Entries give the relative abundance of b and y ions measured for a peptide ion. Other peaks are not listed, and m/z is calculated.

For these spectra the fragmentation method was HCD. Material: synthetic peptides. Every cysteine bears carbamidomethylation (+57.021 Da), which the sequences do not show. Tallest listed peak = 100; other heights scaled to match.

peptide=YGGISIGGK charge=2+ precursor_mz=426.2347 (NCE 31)
147.113 29 y1
221.092 23 b2
261.156 36 y3
278.114 5 b3
287.682 1 y6(2+)
316.192 1 y7(2+)
374.240 27 y4
461.272 1 y5
478.230 9 b5
574.356 13 y6
591.314 2 b6
631.377 100 y7
648.335 2 b7

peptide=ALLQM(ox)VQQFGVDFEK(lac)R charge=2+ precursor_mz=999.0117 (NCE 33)
175.119 100 y1
185.128 35 b2
298.213 10 b3
375.235 26 y2
426.271 12 b4
651.346 42 y4
766.373 18 y5
922.463 65 y7
1069.531 65 y8
1197.590 58 y9
1325.648 64 y10
1424.717 39 y11

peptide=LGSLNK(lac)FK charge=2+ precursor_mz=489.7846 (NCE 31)
147.113 99 y1
171.113 50 b2
258.145 21 b3
294.181 33 y2
371.229 7 b4
433.243 11 y7(2+)
485.272 4 b5
494.297 25 y3
608.340 83 y4
721.424 23 y5
808.456 88 y6
832.456 10 b7
865.478 100 y7

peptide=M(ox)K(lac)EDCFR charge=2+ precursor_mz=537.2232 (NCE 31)
175.119 100 y1
322.187 60 y2
348.159 77 b2
376.633 1 b5(2+)
463.705 1 y6(2+)
477.201 17 b3
592.228 11 b4
726.288 1 y5

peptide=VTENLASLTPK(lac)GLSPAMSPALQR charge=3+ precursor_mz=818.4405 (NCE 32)
175.119 17 y1
201.123 25 b2
292.679 7 y5(2+)
303.178 3 y2
330.166 7 b3
416.262 3 y3
437.234 1 y8(2+)
444.209 6 b4
485.761 23 y9(2+)
584.352 22 y5
614.329 6 y12(2+)
628.330 10 b6
642.346 2 b12(2+)
671.383 18 y6
698.888 2 b13(2+)
715.362 9 b7
762.914 18 y14(2+)
802.424 35 y7
813.438 3 y15(2+)
828.446 4 b8
873.461 20 y8
891.969 6 b17(2+)
929.494 7 b9
935.485 18 b18(2+)
949.014 4 y18(2+)
970.514 100 y9
1019.530 2 b20(2+)
1057.546 28 y10
1170.630 4 y11
1177.623 1 y22(2+)
1227.651 25 y12
1283.684 1 b12
1396.768 2 b13
1427.767 1 y13
1524.820 6 y14

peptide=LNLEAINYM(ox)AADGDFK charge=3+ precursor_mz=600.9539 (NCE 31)
147.113 28 y1
205.108 100 y3(2+)
228.134 64 b2
294.181 33 y2
341.218 10 b3
409.208 5 y3
435.687 9 y8(2+)
466.230 23 y4
517.218 2 y9(2+)
541.298 16 b5
581.257 9 y5
652.294 17 y6
723.331 31 y7
768.425 6 b7
870.366 7 y8
931.488 5 b8
1033.430 5 y9
1147.472 6 y10

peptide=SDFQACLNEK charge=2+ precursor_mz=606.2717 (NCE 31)
147.113 24 y1
203.066 33 b2
350.135 16 b3
390.198 16 y3
431.708 5 y7(2+)
478.193 3 b4
503.282 17 y4
505.242 2 y8(2+)
549.230 9 b5
663.313 40 y5
709.261 2 b6
734.350 100 y6
862.409 30 y7
1009.477 15 y8
1124.504 1 y9

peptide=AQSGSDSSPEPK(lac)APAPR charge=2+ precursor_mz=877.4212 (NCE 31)
175.119 100 y1
200.103 44 b2
272.172 12 y2
287.135 10 b3
344.156 2 b4
440.262 42 y4
511.299 19 y5
517.785 4 y9(2+)
546.215 14 b6
561.301 78 y10(2+)
808.468 44 y7
841.903 1 y16(2+)
937.510 3 y8
1034.563 87 y9
1121.595 18 y10
1208.627 17 y11
1243.544 2 b12
1323.654 9 y12
1410.686 4 y13
1554.739 5 y15

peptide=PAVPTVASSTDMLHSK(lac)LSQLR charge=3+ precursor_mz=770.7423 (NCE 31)
169.097 100 b2
175.119 8 y1
268.166 22 b3
288.203 2 y2
365.218 1 b4
416.262 1 y3
466.266 2 b5
503.294 6 y4
520.796 2 y8(2+)
565.334 2 b6
577.338 4 y9(2+)
616.378 4 y5
642.858 2 y10(2+)
750.896 4 y12(2+)
794.412 8 y13(2+)
816.494 6 y6
837.928 3 y14(2+)
873.446 15 y15(2+)
903.526 7 y7
911.483 2 b10
922.980 10 y16(2+)
973.504 3 y17(2+)
1022.031 44 y18(2+)
1040.585 7 y8
1071.565 3 y19(2+)
1153.669 11 y9
1284.709 5 y10
1399.736 7 y11
1500.784 3 y12
1674.848 1 y14
1844.953 1 y16
1946.001 1 y17